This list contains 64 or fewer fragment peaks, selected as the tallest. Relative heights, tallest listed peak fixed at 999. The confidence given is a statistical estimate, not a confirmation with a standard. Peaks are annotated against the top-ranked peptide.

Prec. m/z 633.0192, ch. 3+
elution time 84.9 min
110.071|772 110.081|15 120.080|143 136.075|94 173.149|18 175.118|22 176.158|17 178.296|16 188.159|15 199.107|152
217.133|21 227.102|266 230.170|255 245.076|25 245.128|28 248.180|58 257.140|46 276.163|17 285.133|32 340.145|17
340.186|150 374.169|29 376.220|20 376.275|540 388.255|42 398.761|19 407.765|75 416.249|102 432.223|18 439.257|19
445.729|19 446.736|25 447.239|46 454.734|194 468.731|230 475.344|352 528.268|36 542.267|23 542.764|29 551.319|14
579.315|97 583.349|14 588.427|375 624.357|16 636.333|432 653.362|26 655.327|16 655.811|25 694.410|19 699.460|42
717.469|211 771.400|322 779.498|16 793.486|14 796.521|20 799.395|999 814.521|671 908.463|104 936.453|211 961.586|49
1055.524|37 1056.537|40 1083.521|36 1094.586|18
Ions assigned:
- 376.275: y1 +K[+229.1629]
- 475.344: y2 +V
- 588.427: y3 +L
- 717.469: y4 +E
- 814.521: y5 +P
- 407.765: y5²⁺
- 961.586: y6 +F
- 416.249: b1 +[+229.1629]-W
- 579.315: b2 +Y
- 636.333: b3 +G
- 799.395: b4 +Y
- 936.453: b5 +H
- 468.731: b5²⁺
- 1083.521: b6 +F
- 542.267: b6²⁺
- 699.460: y4-H2O
- 398.761: y5-H2O²⁺
- 388.255: a1
- 551.319: a2
- 771.400: a4
- 908.463: a5
- 1055.524: a6
- 199.107: int PE-CO
- 217.133: int FP-CO
- 227.102: int PE
- 245.128: int FP
- 257.140: int HF-CO
- 285.133: int HF
- 340.186: int PEL
- 374.169: int FPE
- 439.257: int PELV
- 110.071: immonium H
- 120.080: immonium F
- 136.075: immonium Y
- 230.170: cleaved tag
- 542.764: b6²⁺ iso1
Putative peptide: [+229.1629]-WYGYHFPELVK[+229.1629] (very high, 99%)
Mods: a TMT 6/10/11-plex tag on the N-terminus and a TMT 6/10/11-plex tag on K11
Molecular formula: C89[13C]8H135N17[15N]2O20
Theoretical neutral mass: 1896.0340 Da
Matched intensity: 90%
Cleavages seen: 10 of 10
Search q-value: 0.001
Specificity: one end was not made by the enzyme
Stretches of unproven order: none

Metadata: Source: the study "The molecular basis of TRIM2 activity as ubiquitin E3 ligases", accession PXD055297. The study covers Homo sapiens and Mus musculus. Sample conditions: method: TMT isobaric labelling, high pH reversed-phase fractionation, nanoLC-MS/MS DDA; fraction: fraction 7. Digestion enzyme: trypsin. Fragmentation mode: HCD.